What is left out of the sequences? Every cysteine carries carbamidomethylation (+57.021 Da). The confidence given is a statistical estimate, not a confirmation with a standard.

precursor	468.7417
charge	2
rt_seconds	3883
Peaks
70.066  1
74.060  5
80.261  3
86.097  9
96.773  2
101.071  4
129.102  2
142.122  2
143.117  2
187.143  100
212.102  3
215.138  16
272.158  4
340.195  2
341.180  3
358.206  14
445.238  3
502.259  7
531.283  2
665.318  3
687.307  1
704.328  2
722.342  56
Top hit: TIGYGSPNK
How sure: 99%
Modifications: none; Elemental formula: C41H65N11O14; Bond coverage: 5 of 8; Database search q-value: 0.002; Neutral mass: 935.469 Da; Residues whose order the peaks leave open: T1-I2, P7-K9
Peak identities: immonium P (70.066), a1+ (74.060), immonium L/I (86.097), y1-H2O+ (129.102), a2+ (187.143), int(PN) (212.102), b2+ (215.138), b3+ (272.158), y3-H2O+ (340.195), y3-NH3+ (341.180), y3+ (358.206), y4+ (445.238), y5+ (502.259), y6+ (665.318), y7-H2O+ (704.328), y7+ (722.342)

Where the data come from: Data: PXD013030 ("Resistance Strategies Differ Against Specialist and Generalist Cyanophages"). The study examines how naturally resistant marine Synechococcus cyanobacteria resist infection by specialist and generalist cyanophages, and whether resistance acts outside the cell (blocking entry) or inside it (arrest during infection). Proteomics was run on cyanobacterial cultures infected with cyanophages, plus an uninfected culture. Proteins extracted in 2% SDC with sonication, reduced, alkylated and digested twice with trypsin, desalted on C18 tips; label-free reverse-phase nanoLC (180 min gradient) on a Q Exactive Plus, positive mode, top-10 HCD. The proteins underwent trypsin digestion. Fragmentation technique: HCD.